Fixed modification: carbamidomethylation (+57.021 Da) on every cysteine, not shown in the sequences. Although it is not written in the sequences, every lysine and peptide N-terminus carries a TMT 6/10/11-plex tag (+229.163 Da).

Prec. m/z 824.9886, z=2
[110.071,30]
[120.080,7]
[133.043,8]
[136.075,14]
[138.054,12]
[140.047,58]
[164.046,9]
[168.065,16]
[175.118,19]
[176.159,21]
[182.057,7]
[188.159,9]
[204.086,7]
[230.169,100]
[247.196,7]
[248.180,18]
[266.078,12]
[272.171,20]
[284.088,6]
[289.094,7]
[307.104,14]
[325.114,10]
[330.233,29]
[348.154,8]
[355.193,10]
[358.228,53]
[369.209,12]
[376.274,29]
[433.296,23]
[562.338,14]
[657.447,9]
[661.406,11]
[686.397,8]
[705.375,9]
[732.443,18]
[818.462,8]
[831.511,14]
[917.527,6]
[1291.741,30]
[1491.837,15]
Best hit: QPSYIVAVEGK
Est. probability: 99%
Modified residues: only the fixed ones
Chemical formula: C70[13C]8H127N15[15N]2O21
Cleavages seen: 8 of 10
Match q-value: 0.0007
Protein match: Uncharacterized protein (NEMVEDRAFT_v1g133818, A7SV91)
Protein positions: 498-508
Protein's organism: Nematostella vectensis
Matched peaks:
136.075	imm. Y
230.169	cleaved tag
330.233	a1
348.154	int. PSY
358.228	b1
376.274	y1
433.296	y2
562.338	y3
661.406	y4
705.375	b4
732.443	y5
818.462	b5
831.511	y6
917.527	b6
1291.741	y10

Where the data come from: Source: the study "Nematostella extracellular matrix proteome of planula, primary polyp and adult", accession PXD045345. The sample was prepared from Nematostella vectensis. Experimental condition: material: decellularized mesoglea (extracellular matrix). Protein digestion was performed with trypsin. The peptides were measured on Q Exactive.